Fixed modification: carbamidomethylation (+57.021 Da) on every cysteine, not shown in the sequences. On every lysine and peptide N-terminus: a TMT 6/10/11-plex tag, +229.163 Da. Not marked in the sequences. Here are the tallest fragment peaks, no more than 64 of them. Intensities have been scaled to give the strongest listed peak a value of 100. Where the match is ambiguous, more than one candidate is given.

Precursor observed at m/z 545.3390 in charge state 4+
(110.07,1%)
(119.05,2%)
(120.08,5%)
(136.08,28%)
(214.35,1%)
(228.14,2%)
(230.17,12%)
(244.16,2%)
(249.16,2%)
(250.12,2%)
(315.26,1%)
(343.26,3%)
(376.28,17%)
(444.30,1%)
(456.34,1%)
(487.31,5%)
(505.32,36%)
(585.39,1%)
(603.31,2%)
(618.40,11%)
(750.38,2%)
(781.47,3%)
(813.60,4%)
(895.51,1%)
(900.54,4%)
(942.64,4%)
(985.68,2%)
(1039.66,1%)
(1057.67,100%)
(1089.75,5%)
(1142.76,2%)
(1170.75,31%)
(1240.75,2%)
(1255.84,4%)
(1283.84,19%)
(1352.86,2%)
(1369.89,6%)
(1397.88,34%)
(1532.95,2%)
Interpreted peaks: immonium Y at 136.08, internal LN at 228.14, tag ion at 230.17, y2-H2O^2+ at 244.16, a1 at 315.26, b1 at 343.26, y1 at 376.28, b2 at 456.34, y2-H2O at 487.31, y2 at 505.32, y3 at 618.40, y4 at 781.47, b3 at 813.60, y5 at 895.51, b4 at 942.64, b5-H2O at 1039.66, b5 at 1057.67, a6 at 1142.76, b6 at 1170.75, a7 at 1255.84, b7 at 1283.84, a8 at 1369.89, b8 at 1397.88
Shortlist:
1. ILKEDILNYLEK - firm, 99%
Mods: only the fixed ones; Chemical formula: C93[13C]12H175N18[15N]3O27; Calculated mass: 2177.3280 Da; From protein: Lipoamide acyltransferase component of branched-chain alpha-keto acid dehydrogenase complex, mitochondrial (DBT, P11182); Residues: 200-211; Stretches of unproven order: none

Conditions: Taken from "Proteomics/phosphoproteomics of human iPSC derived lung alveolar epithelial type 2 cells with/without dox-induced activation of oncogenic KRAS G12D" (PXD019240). Sample species: Homo sapiens. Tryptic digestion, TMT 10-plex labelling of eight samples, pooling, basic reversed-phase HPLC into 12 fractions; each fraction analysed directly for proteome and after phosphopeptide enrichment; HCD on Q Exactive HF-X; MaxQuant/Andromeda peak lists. Conditions of this sample: strain: iPSC line with NKX2-1 GFP and SFTPC tdTomato reporters; material: iPSC-derived alveolar epithelial type 2 cells; genotype: doxycycline-inducible KRAS G12D in AAVS1; extract: whole proteome; tmt mix: doxycycline vs vehicle. Digestion of the proteins employed trypsin. Instrument for these spectra: Q Exactive HF-X. The peak lists were processed by MaxQuant, which moves fragments of known charge to their 1+ m/z.